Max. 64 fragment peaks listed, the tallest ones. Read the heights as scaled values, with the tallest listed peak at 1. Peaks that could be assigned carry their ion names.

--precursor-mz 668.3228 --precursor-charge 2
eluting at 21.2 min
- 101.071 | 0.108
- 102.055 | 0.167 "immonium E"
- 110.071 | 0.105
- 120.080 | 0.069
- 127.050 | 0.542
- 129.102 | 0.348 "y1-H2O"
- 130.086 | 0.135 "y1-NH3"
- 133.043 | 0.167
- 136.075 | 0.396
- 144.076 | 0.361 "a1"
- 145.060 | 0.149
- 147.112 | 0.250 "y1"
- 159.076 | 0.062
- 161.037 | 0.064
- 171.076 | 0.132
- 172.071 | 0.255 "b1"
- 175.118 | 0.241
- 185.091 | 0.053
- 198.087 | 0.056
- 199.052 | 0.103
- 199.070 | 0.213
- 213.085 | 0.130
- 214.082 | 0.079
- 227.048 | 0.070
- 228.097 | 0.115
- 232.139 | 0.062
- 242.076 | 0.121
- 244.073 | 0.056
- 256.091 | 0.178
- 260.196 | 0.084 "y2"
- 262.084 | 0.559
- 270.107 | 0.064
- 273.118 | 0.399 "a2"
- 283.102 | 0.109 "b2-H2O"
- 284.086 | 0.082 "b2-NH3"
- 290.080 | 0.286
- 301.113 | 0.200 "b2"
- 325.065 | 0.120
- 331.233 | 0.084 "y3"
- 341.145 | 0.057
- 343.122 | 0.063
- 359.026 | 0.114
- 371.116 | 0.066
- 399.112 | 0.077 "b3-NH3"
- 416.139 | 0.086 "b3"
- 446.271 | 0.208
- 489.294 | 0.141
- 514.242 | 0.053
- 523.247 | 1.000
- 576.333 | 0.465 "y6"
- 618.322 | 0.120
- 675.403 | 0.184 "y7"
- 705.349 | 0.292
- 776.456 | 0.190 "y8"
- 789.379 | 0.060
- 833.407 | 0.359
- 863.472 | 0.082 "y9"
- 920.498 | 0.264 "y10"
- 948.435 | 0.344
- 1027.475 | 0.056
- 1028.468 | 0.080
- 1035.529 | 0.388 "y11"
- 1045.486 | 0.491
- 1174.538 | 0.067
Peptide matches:
- [Carbamidomethyl]-NEDGSTVSGTALK	0.45
- NE[Carbamidomethyl]DGSTVSGTALK	0.35
Observed mass: 1334.631 Da

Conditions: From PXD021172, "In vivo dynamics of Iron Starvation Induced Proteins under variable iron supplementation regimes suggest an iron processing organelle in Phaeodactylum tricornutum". Sample organism: Phaeodactylum tricornutum. Cleaved with trypsin. Mass spectrometer used: Q Exactive Plus.